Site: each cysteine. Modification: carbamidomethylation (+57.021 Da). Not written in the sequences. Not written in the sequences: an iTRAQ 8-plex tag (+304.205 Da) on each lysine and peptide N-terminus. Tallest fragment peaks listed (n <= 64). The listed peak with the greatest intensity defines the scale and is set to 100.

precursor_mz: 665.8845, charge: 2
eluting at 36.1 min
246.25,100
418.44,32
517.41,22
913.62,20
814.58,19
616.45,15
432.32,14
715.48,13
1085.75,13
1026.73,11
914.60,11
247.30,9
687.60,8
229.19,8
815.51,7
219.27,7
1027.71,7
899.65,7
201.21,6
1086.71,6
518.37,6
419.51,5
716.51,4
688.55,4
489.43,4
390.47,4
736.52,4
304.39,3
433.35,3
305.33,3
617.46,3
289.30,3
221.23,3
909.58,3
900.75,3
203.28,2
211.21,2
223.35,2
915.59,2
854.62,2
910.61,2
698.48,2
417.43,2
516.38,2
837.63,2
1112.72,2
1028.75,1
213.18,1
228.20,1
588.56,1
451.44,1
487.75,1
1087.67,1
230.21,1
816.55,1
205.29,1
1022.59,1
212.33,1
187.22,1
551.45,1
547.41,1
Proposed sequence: LVVAPDADAR (99%)
Mods: only the fixed ones
Molecular formula: C51[13C]7H99N16[15N]O18
Theoretical neutral mass: 1329.7559 Da
Mass error: -1.1 ppm
Bonds covered: 6 of 9
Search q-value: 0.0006
Source protein: Zinc transporter 7 (Slc30a7, Q5BJM8)
Residues: 342-351
Measured neutral mass: 1329.754 Da
Order taken from the database: P5-D6, A7-D8, A9-R10
Ions assigned: 246.25 y2, 418.44 b1, 517.41 b2, 913.62 y9, 814.58 y8, 616.45 b3, 432.32 y4, 715.48 y7, 1085.75 b8, 914.60 y9 isotope, 687.60 b4, 229.19 y2-NH3, 815.51 y8 isotope, 899.65 b6, 1086.71 b8 isotope, 518.37 b2 isotope, 419.51 b1 isotope, 716.51 y7 isotope, 688.55 b4 isotope, 489.43 a2, 390.47 a1, 433.35 y4 isotope, 617.46 b3 isotope, 900.75 b6 isotope

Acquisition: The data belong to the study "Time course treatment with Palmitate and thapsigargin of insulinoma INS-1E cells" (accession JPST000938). Organism: Rattus rattus. Conditions of this sample: material: INS-1E insulinoma cells; strain: INS-1E. Protease: trypsin. MS/MS on LTQ Orbitrap Velos, fragmentation by CID. MS2 resolution: low (0.5 m/z tolerance).